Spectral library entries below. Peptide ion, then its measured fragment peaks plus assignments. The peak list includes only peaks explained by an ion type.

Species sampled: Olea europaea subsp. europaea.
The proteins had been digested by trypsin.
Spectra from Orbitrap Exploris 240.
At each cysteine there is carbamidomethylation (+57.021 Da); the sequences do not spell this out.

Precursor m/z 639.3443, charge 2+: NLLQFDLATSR
(120.081, 370) <imm. F>
(175.118, 230) <y1>
(200.139, 999) <a2>
(228.134, 401) <b2>
(242.151, 137) <int LQ>
(341.219, 164) <b3>
(547.316, 384) <y5>
(662.353, 187) <y6>
(809.414, 713) <y7>
(920.451, 241) <y8-NH3>
(937.479, 804) <y8>
(1050.561, 563) <y9>
Assignment confidence: almost certain, 99%